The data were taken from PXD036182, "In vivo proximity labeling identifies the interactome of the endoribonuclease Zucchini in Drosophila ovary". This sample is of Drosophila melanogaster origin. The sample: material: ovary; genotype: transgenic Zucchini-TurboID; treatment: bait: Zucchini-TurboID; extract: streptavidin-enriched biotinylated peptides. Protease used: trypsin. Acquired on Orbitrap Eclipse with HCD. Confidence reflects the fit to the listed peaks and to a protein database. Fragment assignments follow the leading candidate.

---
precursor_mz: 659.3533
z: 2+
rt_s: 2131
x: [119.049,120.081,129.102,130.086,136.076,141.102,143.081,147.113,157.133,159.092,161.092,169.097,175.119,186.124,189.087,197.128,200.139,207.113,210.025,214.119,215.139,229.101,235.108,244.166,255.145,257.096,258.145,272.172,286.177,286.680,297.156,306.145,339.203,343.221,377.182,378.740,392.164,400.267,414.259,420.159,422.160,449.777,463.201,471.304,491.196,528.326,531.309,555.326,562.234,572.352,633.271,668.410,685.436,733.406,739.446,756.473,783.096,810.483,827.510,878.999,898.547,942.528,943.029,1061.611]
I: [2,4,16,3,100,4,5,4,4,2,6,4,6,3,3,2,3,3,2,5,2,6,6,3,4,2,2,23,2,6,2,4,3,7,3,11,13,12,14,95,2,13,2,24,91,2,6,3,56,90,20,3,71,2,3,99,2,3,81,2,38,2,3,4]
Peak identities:
175.119  y(1) +R
272.172  y(2) +P
400.267  y(3) +K
471.304  y(4) +A
572.352  y(5) +T
685.436  y(6) +I
343.221  y(6)^2
756.473  y(7) +A
378.740  y(7)^2
827.510  y(8) +A
414.259  y(8)^2
898.547  y(9) +A
449.777  y(9)^2
1061.611  y(10) +Y
531.309  y(10)^2
257.096  b(2) +C(pyrocam)L
420.159  b(3) +Y
491.196  b(4) +A
562.234  b(5) +A
633.271  b(6) +A
255.145  y(2)-NH3
555.326  y(5)-NH3
668.410  y(6)-NH3
739.446  y(7)-NH3
810.483  y(8)-NH3
229.101  a(2)
392.164  a(3)
463.201  a(4)
143.081  int(AA)
197.128  int(IT-H2O)
200.139  int(AK)
207.113  int(YA-CO)
214.119  int(AAA)
215.139  int(IT)
235.108  int(YA)
286.177  int(AIT)
306.145  int(YAA)
377.182  int(YAAA)
136.076  Imm-Y
ID: C(pyrocam)LYAAAITAKPR [medium]
Measured neutral mass: 1316.692 Da